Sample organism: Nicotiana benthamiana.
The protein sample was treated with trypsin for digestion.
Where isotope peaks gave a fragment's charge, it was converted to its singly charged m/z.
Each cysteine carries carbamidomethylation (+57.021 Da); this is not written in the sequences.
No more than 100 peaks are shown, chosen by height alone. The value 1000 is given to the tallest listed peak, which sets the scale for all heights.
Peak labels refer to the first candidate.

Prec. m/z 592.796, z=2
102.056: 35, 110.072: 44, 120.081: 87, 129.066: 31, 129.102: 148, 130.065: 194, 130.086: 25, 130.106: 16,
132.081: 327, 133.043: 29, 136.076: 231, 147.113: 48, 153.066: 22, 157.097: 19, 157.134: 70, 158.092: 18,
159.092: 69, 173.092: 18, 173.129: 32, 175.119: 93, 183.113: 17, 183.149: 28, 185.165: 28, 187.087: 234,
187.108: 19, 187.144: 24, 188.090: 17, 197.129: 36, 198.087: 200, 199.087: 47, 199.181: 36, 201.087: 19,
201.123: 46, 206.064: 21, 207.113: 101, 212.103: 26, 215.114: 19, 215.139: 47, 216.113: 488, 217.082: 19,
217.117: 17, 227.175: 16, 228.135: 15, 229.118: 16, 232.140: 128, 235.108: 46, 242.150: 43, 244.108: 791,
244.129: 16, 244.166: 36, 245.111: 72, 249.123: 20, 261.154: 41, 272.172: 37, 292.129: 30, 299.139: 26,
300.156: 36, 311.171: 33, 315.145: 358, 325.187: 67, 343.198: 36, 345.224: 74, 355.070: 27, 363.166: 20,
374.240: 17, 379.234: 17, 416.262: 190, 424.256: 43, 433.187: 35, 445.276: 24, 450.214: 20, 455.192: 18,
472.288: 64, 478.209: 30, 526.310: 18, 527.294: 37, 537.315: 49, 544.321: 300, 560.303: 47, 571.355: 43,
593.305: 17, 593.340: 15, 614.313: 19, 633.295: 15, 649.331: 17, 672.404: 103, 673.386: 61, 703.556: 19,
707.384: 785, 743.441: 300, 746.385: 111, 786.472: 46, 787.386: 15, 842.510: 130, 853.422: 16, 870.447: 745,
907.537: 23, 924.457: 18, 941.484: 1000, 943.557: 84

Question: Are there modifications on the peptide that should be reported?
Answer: None to report.

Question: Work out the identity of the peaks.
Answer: y1 +R (175.119), y2 +G (232.140), y3 +L (345.224), y4 +A (416.262), y5 +Q (544.321), y6 +Y (707.384), y7 +Y (870.447), y8 +A (941.484), b2 +GW (244.108), b3 +A (315.145), b4 +Y (478.209), y1-NH3 (158.092), y2-NH3 (215.114), y5-NH3 (527.294), y7-NH3 (853.422), y8-NH3 (924.457), a2 (216.113), a4 (450.214), internal AY-CO (207.113), internal AY (235.108), internal ALG (242.150), internal YQ (292.129), internal YQA (363.166), internal YYQ (455.192), imm(Y) (136.076), imm(W) (159.092), a2 iso1 (217.117), b2 iso1 (245.111)

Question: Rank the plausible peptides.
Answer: GWAYYQALGR
Chance of being right: 0.99